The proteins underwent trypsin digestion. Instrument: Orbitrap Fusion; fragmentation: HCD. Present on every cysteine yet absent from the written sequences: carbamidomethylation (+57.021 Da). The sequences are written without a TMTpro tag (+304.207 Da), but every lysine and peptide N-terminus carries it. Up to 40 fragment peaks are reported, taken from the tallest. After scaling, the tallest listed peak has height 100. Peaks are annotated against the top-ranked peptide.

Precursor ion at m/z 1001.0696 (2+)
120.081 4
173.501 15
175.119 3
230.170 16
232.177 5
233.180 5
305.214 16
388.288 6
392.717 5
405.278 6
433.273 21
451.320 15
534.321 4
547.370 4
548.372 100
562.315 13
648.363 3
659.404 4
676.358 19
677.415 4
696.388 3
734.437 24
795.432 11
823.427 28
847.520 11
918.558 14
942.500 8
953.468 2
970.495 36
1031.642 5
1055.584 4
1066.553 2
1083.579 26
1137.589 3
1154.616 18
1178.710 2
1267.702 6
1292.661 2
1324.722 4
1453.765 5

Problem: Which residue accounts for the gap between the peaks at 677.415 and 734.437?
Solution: Here the gap is 57.022, a match for glycine (G) with its residue mass of 57.021.

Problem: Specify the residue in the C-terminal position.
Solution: Lysine (K)

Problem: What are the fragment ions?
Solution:
451.320: y1
548.372: y2
677.415: y3
734.437: y4
847.520: y5
918.558: y6
1031.642: y7
1178.710: y8
433.273: b1
562.315: b2
676.358: b3
823.427: b4
970.495: b5
1083.579: b6
1154.616: b7
1267.702: b8
1324.722: b9
1453.765: b10
659.404: y3-H2O
953.468: b5-NH3
1066.553: b6-NH3
1137.589: b7-NH3
405.278: a1
534.321: a2
648.363: a3
795.432: a4
942.500: a5
1055.584: a6
120.081: F immonium
305.214: tag ion

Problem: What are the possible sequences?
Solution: QENFFIALGEPK (confident, 99%)